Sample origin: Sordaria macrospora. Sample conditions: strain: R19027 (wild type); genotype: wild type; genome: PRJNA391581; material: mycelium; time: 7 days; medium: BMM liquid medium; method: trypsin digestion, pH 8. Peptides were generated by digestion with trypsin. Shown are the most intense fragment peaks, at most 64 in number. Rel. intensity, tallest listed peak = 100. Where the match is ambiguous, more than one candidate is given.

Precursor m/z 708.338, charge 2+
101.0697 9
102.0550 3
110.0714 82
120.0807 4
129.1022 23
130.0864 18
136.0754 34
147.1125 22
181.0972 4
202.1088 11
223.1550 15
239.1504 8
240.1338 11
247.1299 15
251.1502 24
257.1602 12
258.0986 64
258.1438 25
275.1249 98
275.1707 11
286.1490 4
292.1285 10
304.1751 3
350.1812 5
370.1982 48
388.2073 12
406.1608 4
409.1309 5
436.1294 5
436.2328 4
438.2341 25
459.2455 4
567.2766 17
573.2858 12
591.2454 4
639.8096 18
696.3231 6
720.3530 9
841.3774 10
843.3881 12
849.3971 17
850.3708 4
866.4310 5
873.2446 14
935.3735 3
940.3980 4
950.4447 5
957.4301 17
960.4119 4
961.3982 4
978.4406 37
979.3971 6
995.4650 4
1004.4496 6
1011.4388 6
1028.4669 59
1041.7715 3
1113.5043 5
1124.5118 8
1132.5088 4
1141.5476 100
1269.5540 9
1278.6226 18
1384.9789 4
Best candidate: HHLANFEEYQK
ID confidence: 99%
Next best: none
PTMs: none
Elemental formula: C64H90N18O19
Monoisotopic mass: 1414.6630 Da
From protein: Acetyl-coenzyme A synthetase (SMACR_04207, A0A8S8ZCQ0)
Residues: 35-45
Species: Sordaria macrospora
Residues the ladder does not order: none
Assignments: 1141.5476 y9, 275.1249 b2, 110.0714 immonium H, 1028.4669 y8, 370.1982 b3-H2O, 978.4406 b8, 136.0754 immonium Y, 258.1438 y2-NH3, 438.2341 y3, 251.1502 internal HL, 129.1022 y1-H2O, 147.1125 y1, 639.8096 y10^2, 130.0864 y1-NH3, 567.2766 y4, 849.3971 b7, 957.4301 y7, 247.1299 a2, 223.1550 internal HL-CO, 843.3881 y6, 257.1602 y2-H2O, 573.2858 b5, 388.2073 b3, 275.1707 y2, 292.1285 internal YQ, 1269.5540 b10, 720.3530 b6, 101.0697 immonium Q, 696.3231 y5, 1011.4388 y8-NH3, 950.4447 a8, 436.2328 internal HLAN, 120.0807 immonium F, 406.1608 internal FEE, 459.2455 b4, 940.3980 y7-NH3, 102.0550 immonium E